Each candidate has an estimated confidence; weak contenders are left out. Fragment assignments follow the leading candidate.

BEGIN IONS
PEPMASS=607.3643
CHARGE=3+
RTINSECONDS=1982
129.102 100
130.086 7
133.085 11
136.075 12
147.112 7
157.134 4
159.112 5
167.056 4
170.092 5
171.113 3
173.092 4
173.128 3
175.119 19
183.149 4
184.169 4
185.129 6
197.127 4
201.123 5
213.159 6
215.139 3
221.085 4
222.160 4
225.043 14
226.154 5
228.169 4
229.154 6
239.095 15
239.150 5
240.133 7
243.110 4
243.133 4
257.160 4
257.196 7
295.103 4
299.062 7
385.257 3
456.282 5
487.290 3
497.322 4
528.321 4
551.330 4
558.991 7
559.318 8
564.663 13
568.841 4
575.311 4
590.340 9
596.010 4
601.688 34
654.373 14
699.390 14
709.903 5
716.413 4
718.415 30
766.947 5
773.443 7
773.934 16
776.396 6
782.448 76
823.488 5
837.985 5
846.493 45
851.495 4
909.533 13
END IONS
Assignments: [(175.119, "y1"), (699.390, "y5"), (909.533, "y7"), (590.340, "y9 2+"), (654.373, "y10 2+"), (718.415, "y11 2+"), (782.448, "y12 2+"), (846.493, "y13 2+"), (564.663, "y13 3+"), (257.196, "b2"), (129.102, "b2 2+"), (385.257, "b3"), (456.282, "b7 2+"), (766.947, "b12 2+"), (823.488, "b13 2+"), (709.903, "y11-NH3 2+"), (773.934, "y12-NH3 2+"), (837.985, "y13-NH3 2+"), (601.688, "precursor-NH3 3+"), (243.110, "int(QN)"), (257.160, "int(KQ)")]
Best match: KKQKQNRPIPQWIR, 0.99
Elemental formula: C82H138N28O19
Calculated monoisotopic mass: 1819.0693 Da
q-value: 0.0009
Precursor neutral mass: 1819.071 Da

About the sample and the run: Sample organism: Homo sapiens. Prep note: protease digestion skipped. Acquisition details: instrument Q Exactive, fragmentation HCD.